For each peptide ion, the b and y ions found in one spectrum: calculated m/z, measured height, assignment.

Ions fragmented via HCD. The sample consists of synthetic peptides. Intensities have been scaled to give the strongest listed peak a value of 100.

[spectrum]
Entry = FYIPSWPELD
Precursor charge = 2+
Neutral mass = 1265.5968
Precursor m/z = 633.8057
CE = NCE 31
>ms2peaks
#1 mz[134.045]=37 y1
#2 mz[247.129]=43 y2
#3 mz[311.139]=100 b2
#4 mz[424.223]=14 b3
#5 mz[473.224]=74 y4
#6 mz[794.387]=26 b6
#7 mz[1020.483]=14 b8

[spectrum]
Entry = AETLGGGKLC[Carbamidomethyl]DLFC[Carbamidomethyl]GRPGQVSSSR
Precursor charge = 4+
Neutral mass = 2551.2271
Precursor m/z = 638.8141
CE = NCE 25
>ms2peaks
#1 mz[175.119]=1 y1
#2 mz[201.087]=20 b2
#3 mz[302.135]=16 b3
#4 mz[397.528]=1 y11+++
#5 mz[409.212]=1 y8++
#6 mz[415.219]=2 b4
#7 mz[436.215]=1 y4
#8 mz[446.551]=3 y12+++
#9 mz[472.240]=1 b5
#10 mz[484.246]=1 y13+++
#11 mz[487.262]=1 y9++
#12 mz[494.250]=1 b10++
#13 mz[515.773]=4 y10++
#14 mz[529.262]=1 b6
#15 mz[535.283]=1 y5
#16 mz[551.763]=1 b11++
#17 mz[575.931]=1 y15+++
#18 mz[586.283]=1 b7
#19 mz[595.788]=14 y11++
#20 mz[608.306]=1 b12++
#21 mz[613.626]=1 y16+++
#22 mz[656.324]=1 y17+++
#23 mz[669.323]=14 y12++
#24 mz[673.324]=1 b19+++
#25 mz[675.332]=3 y18+++
#26 mz[681.840]=1 b13++
#27 mz[694.339]=14 y19+++
#28 mz[713.346]=100 y20+++
#29 mz[725.865]=4 y13++
#30 mz[751.041]=28 y21+++
#31 mz[783.378]=3 y14++
#32 mz[784.723]=39 y22+++
#33 mz[817.416]=1 y8
#34 mz[827.462]=1 b9
#35 mz[827.737]=1 y23+++
#36 mz[863.393]=2 y15++
#37 mz[919.935]=2 y16++
#38 mz[1069.515]=1 y20++
#39 mz[1102.520]=1 b11
#40 mz[1102.533]=1 b21++
#41 mz[1215.604]=1 b12

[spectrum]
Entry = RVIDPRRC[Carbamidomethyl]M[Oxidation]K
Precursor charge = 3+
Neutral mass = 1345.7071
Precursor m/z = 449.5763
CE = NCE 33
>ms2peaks
#1 mz[147.113]=1 y1
#2 mz[256.177]=1 b2
#3 mz[369.261]=3 b3
#4 mz[383.694]=1 y5++
#5 mz[432.221]=79 y6++
#6 mz[454.179]=1 y3
#7 mz[484.288]=100 b4
#8 mz[546.276]=1 y8++
#9 mz[610.280]=1 y4